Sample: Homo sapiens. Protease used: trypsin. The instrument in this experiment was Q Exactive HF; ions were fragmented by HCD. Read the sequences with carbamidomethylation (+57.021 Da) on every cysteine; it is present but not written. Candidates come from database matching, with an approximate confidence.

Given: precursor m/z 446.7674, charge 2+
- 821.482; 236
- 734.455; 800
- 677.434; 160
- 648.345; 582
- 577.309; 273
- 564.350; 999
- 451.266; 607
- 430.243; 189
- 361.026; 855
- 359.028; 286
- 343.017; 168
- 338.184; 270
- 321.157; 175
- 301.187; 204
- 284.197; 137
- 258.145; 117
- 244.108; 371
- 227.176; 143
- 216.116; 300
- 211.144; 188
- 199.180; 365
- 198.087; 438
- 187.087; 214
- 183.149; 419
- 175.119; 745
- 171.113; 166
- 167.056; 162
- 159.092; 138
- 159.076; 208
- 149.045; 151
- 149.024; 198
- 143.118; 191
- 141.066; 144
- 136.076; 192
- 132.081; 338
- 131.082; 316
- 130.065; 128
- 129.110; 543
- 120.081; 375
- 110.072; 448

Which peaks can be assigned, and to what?
175.119	y1 +R
338.184	y2 +Y
451.266	y3 +I
564.350	y4 +L
677.434	y5 +L
734.455	y6 +G
821.482	y7 +S
159.076	b2 +AS
321.157	y2-NH3
141.066	b2-H2O
198.087	b3-H2O
131.082	a2
143.118	internal GL-CO
171.113	internal GL
199.180	internal LL-CO
227.176	internal LL
258.145	internal SGL
284.197	internal GLL
136.076	imm Y

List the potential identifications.
ASGLLIYR
Chance of being right: 0.99

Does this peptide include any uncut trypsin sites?
No, none.

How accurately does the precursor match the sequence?
Theoretical m/z = 446.7662, thus error = +2.7 ppm.